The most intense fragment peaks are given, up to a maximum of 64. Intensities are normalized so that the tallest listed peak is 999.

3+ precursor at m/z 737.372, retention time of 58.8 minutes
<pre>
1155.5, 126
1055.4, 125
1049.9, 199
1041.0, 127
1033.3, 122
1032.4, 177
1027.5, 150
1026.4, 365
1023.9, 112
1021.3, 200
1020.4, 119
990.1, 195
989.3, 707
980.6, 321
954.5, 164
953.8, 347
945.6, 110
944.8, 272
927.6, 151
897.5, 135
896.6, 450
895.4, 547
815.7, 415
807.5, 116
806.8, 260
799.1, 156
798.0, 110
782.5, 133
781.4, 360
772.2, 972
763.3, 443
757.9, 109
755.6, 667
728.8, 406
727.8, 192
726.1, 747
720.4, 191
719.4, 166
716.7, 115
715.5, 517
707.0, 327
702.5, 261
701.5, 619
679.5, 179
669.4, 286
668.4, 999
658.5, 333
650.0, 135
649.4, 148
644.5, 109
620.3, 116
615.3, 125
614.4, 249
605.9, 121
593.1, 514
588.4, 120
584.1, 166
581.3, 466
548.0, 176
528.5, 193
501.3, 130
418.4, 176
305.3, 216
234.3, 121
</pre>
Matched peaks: {"y(6)": 668.4, "b(14)^2": 772.2, "b(18)^2": 989.3, "y(13)^2": 755.6, "b(7)": 701.5, "y(8)": 895.4, "b(13)^2": 715.5, "b(11)^2": 593.1, "y(5)": 581.3, "b(15)^2": 815.7, "y(9)": 1026.4, "y(7)": 781.4, "b(17)^2": 953.8, "b(12)^2": 658.5, "y(12)^2": 707.0, "y(6) M+1": 669.4, "b(7) M+1": 702.5, "b(6)": 614.4, "y(3)": 305.3, "b(10)^2": 528.5, "b(19)^2": 1032.4, "y(4)": 418.4, "y(14)^2": 799.1, "y(9) M+1": 1027.5, "b(12)-H2O^2": 649.4, "y(7) M+1": 782.5, "b(5)": 501.3, "y(10)": 1155.5, "b(6) M+1": 615.3, "b(10)": 1055.4, "y(2)": 234.3, "y(18)^2": 1020.4}
Best hit: IGSDKLSPQEEMNLSYLASK
Posterior probability: 99%
Close rivals: -
Molecular formula: C95H156N24O34S
Calculated mass: 2209.0936 Da
Intensity explained: 63%
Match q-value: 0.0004
Neutral mass: 2209.094 Da
Order taken from the database: I1-G2, S3-K5, Q9-E10

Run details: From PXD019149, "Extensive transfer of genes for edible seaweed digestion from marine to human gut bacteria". Sampled organism(s): Bacteroides thetaiotaomicron. Sample conditions: strain: 3731. Digest: trypsin. Fragmentation by CID; spectra measured on LTQ Orbitrap Classic. Low-resolution MS/MS; allow 0.5 m/z on fragment masses.